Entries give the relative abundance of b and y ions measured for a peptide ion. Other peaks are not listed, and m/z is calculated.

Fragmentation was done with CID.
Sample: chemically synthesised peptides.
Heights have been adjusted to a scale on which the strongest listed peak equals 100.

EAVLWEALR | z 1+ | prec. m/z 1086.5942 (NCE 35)
359.240;28% y3
413.239;6% b4
488.283;5% y4
599.319;11% b5
674.362;11% y5
728.361;12% b6
787.446;10% y6
799.398;20% b7
886.515;9% y7
912.483;9% b8
957.552;100% y8

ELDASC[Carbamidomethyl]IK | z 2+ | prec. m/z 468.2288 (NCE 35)
147.113;13% y1
243.134;5% b2
260.197;8% y2
289.652;1% y5++
347.165;16% y6++
358.161;1% b3
403.707;1% y7++
420.228;43% y3
429.198;1% b4
507.260;100% y4
516.230;1% b5
578.297;21% y5
676.261;1% b6
693.324;34% y6
789.345;2% b7
806.408;1% y7

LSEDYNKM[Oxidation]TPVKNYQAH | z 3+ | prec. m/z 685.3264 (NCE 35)
201.123;2% b2
227.114;6% y2
330.166;2% b3
355.172;2% y3
380.690;4% y6++
430.225;2% y7++
445.193;8% b4
478.751;18% y8++
499.218;1% b8++
518.236;4% y4
529.275;4% y9++
549.742;2% b9++
602.793;12% y10++
608.256;4% b5
632.279;17% y5
647.803;72% b11++
666.840;11% y11++
711.850;2% b12++
722.299;5% b6
723.862;14% y12++
760.374;14% y6
768.872;5% b13++
805.393;47% y13++
850.394;14% b7
850.403;14% b14++
859.442;6% y7
862.907;46% y14++
914.433;24% b15++
927.428;53% y15++
949.951;100% b16++
956.495;17% y8
970.944;27% y16++
997.430;4% b8
1057.542;3% y9
1098.477;15% b9
1195.530;1% b10
1204.578;2% y10
1294.598;7% b11
1422.693;1% b12
1536.736;1% b13
1609.779;1% y13
1699.800;1% b14

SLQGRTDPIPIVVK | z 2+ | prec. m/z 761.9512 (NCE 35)
246.181;6% y2
329.182;1% b3
345.250;11% y3
383.265;1% y7++
386.203;1% b4
428.220;2% b8++
458.334;1% y4
484.762;5% b9++
491.303;1% y9++
533.288;26% b10++
542.305;6% b5
555.386;57% y5
569.353;1% y10++
589.830;20% b11++
597.864;1% y11++
639.364;12% b12++
643.352;3% b6
661.893;5% y12++
668.471;3% y6
688.898;4% b13++
718.435;3% y13++
758.379;7% b7
765.523;19% y7
855.432;3% b8
880.550;2% y8
968.516;100% b9
981.598;5% y9
1065.569;1% b10
1137.699;1% y10
1178.653;25% b11
1194.720;2% y11
1277.721;30% b12
1322.779;1% y12
1376.790;17% b13

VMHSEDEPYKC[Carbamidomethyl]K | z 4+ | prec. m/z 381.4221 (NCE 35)
147.113;1% y1
154.075;1% y2++
184.591;1% b3++
200.105;1% y4+++
218.123;1% y3++
228.107;1% b4++
231.116;1% b2
232.456;1% y5+++
275.471;1% y6+++
292.628;1% b5++
299.655;1% y4++
307.143;2% y2
313.813;1% y7+++
350.142;5% b6++
368.175;6% b3
385.838;3% y9+++
406.182;2% b10+++
414.663;4% b7++
435.238;3% y3
459.525;3% b11+++
470.216;100% y7++
534.737;2% y8++
578.253;29% y9++
584.250;1% b5
598.302;1% y4
646.782;8% y10++
695.354;2% y5
699.277;1% b6
712.303;1% y11++
824.397;1% y6
828.319;1% b7
925.372;1% b8
939.424;1% y7
1068.467;1% y8
1088.435;1% b9

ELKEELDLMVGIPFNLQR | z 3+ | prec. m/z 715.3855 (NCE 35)
243.134;1% b2
303.178;1% y2
315.161;1% b5++
339.190;1% y5++
371.229;2% b3
387.716;19% y6++
416.262;1% y3
429.216;1% b7++
444.259;3% y7++
472.769;2% y8++
485.758;1% b8++
500.271;2% b4
522.303;4% y9++
530.305;4% y4
551.278;8% b9++
587.824;2% y10++
600.813;14% b10++
629.314;32% b5
629.323;32% b11++
644.366;2% y11++
677.373;10% y5
685.865;100% b12++
701.879;7% y12++
734.392;2% b13++
742.398;3% b6
758.421;2% y13++
774.426;94% y6
807.926;2% b14++
822.943;1% y14++
857.425;2% b7
864.948;2% b15++
887.464;6% y15++
887.510;6% y7
921.490;3% b16++
944.531;19% y8
951.511;3% y16++
970.509;3% b8
985.519;6% b17++
1008.053;1% y17++
1043.600;2% y9
1101.550;4% b9
1174.640;1% y10
1200.618;2% b10
1257.640;9% b11
1287.724;1% y11
1370.724;7% b12
1402.751;1% y12
1467.776;1% b13

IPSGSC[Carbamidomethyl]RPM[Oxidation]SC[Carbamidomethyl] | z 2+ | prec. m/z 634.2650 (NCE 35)
179.048;1% y1
211.144;1% b2
266.081;1% y2
298.176;1% b3
355.198;1% b4
413.116;1% y3
428.211;1% b8++
442.230;1% b5
457.170;1% y7++
485.681;1% y8++
501.728;2% b9++
510.169;6% y4
529.197;5% y9++
577.723;100% y10++
602.260;47% b6
666.270;3% y5
758.361;5% b7
826.300;5% y6
855.414;1% b8
913.332;2% y7
970.354;6% y8
1002.450;2% b9
1057.386;16% y9
1089.482;2% b10
1154.439;3% y10

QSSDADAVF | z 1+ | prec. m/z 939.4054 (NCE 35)
418.157;5% b4
489.194;3% b5
522.256;1% y5
604.221;13% b6
637.283;1% y6
675.258;19% b7
724.315;1% y7
774.326;100% b8
811.347;1% y8

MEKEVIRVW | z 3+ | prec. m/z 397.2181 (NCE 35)
195.096;1% b3++
205.097;13% y1
230.637;1% y3++
259.618;2% b4++
261.090;7% b2
287.179;10% y4++
304.166;6% y2
309.152;13% b5++
336.713;5% y5++
365.694;8% b6++
389.185;2% b3
443.744;12% b7++
460.267;42% y3
465.282;28% y7++
493.279;39% b8++
518.228;6% b4
529.803;100% y8++
573.351;42% y4
617.296;11% b5
672.419;6% y5
730.380;1% b6
801.462;4% y6
886.482;1% b7

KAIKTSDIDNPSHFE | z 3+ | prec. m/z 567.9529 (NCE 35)
200.139;3% b2
216.598;1% y3++
221.163;1% b4++
260.114;3% y4++
295.129;27% y2
308.640;23% y5++
313.223;9% b3
315.203;1% b6++
365.661;9% y6++
372.716;9% b7++
423.175;5% y7++
429.258;14% b8++
432.188;13% y3
441.318;7% b4
486.772;65% b9++
519.220;69% y4
537.230;7% y9++
542.366;8% b5
543.793;33% b10++
592.320;4% b11++
616.273;100% y5
629.398;4% b6
631.270;6% y11++
635.836;8% b12++
695.318;32% y12++
704.365;54% b13++
730.315;47% y6
744.425;12% b7
751.860;15% y13++
777.899;64% b14++
787.378;100% y14++
845.342;31% y7
857.509;15% b8
958.427;9% y8
972.536;10% b9
1073.453;1% y9
1086.579;2% b10
1160.485;1% y10
1261.533;2% y11
1270.664;1% b12

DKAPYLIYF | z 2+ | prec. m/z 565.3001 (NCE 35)
166.086;3% y1
244.129;4% b2
288.145;1% b5++
315.166;4% b3
329.150;74% y2
344.687;1% b6++
401.229;3% b7++
412.219;1% b4
442.234;8% y3
482.761;30% b8++
507.787;1% y8++
555.318;8% y4
575.282;2% b5
688.366;13% b6
718.381;1% y5
801.451;100% b7
815.434;7% y6
886.471;9% y7
964.514;16% b8